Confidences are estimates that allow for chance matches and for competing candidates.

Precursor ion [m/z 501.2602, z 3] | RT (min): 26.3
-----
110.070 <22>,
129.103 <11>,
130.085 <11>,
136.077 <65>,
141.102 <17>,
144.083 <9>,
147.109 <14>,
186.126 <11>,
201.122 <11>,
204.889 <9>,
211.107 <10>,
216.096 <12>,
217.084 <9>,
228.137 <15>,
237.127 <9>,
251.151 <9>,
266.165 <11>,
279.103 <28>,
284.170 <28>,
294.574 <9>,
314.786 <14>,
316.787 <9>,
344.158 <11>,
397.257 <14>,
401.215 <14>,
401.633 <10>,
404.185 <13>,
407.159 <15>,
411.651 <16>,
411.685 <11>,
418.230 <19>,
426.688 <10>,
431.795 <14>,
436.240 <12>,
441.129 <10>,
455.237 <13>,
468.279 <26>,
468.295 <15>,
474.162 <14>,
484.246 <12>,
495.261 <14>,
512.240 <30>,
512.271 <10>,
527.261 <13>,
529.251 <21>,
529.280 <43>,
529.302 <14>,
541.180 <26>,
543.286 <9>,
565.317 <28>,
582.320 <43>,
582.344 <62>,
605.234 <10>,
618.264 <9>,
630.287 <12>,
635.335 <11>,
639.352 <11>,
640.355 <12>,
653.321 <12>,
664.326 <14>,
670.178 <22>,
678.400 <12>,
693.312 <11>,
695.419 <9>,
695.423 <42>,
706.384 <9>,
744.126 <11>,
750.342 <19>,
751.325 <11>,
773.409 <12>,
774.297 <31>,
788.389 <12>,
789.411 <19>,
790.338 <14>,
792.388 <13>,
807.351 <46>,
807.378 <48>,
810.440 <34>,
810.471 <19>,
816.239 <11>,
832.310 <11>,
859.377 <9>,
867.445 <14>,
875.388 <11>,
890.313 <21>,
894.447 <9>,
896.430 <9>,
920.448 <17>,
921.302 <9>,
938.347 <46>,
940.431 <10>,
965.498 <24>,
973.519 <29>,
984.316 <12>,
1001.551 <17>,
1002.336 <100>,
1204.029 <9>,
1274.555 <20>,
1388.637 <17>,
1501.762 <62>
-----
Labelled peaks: {"imm. Y": 136.077, "y5": 582.344, "b6": 807.351, "b4": 529.280, "y7": 810.440, "b4-NH3": 512.240, "y8": 973.519, "y2": 284.170, "y5-NH3": 565.317, "imm. H": 110.070, "b7": 920.448, "QYD internal": 407.159, "y4": 468.295, "prec-H2O+++": 495.261, "y3": 397.257, "b3": 401.215, "b6-NH3": 790.338, "b6++": 404.185, "y6-NH3": 678.400, "SQQ internal": 344.158, "y1-H2O": 129.103, "y1-NH3": 130.085, "b1": 186.126, "y6": 695.419}
Top candidate: [Carbamidomethyl]-KSQQYDLNALHK (0.75) / K[Carbamidomethyl]SQQYDLNALHK (0.10) / another sequence or form (0.15)
The doubt is over which residue is modified.

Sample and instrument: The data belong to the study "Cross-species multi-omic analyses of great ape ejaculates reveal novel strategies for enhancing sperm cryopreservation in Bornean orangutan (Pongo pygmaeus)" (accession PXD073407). The study's record names Pan troglodytes and Pongo pygmaeus. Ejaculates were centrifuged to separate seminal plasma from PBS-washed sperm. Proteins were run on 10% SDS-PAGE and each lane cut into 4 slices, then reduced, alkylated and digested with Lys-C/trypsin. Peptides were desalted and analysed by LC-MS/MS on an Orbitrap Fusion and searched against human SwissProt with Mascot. The sample: material: seminal plasma. Proteins were proteolysed with trypsin. Spectrometer: Orbitrap Fusion.